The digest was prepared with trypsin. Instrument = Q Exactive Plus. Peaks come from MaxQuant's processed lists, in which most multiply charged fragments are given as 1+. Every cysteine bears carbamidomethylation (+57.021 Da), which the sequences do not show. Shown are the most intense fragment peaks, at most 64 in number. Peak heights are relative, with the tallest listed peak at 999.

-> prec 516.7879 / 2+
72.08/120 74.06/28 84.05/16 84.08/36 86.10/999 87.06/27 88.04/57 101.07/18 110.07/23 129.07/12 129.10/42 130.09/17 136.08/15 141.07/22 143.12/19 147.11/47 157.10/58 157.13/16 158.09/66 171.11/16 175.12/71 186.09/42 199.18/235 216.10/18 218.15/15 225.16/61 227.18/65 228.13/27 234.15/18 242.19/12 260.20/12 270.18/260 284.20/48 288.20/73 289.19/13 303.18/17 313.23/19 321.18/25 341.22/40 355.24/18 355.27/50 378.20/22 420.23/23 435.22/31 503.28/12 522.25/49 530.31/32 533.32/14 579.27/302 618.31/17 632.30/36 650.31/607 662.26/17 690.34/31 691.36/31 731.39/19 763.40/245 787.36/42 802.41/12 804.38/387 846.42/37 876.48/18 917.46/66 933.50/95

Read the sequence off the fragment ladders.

In neutral form, the 2+ precursor at m/z 516.7879 has a mass of 1031.561 Da.

The y series is read from the C-terminus and starts from water plus a proton (19.018):
y1 147.11: +128.09 = K
y2 234.15: +87.04 = S
y3 321.18: +87.03 = S
y4 378.20: +57.02 = G
y5 435.22: +57.02 = G
y6 522.25: +87.03 = S
y7 579.27: +57.02 = G
y8 650.31: +71.04 = A
y9 763.40: +113.09 = L/I
y10 876.48: +113.08 = L/I
y11 933.50: +57.02 = G
Remaining mass between the last y ion and MH+: 99.07 = V

Reading the b ions from the N-terminus, with a proton (1.007) as the start:
b? 157.10: +156.09 = perhaps R, or G + V (order unknown)
b? 270.18: +113.08 = L/I

Spectrum assigned to VGLIAGSGGSSK (calc. 1031.561 Da). Note that the steps do not separate L from I.

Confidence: confident, 99%
Fragment matches: y1 = 147.11, y2 = 234.15, y3 = 321.18, y4 = 378.20, y5 = 435.22, y6 = 522.25, y7 = 579.27, y8 = 650.31, y9 = 763.40, y10 = 876.48, y11 = 933.50, b2 = 157.10, b3 = 270.18, y1-NH3 = 130.09, y8-H2O = 632.30, a2 = 129.10, a3 = 242.19, internal AG-CO = 101.07, internal AG = 129.07, internal GL-CO = 143.12, internal GL = 171.11, internal LI-CO = 199.18, internal AGS = 216.10, internal LI = 227.18, internal GLI = 284.20, internal GLIA = 355.24, V immonium = 72.08, K-NH3 immonium = 84.08, L/I immonium = 86.10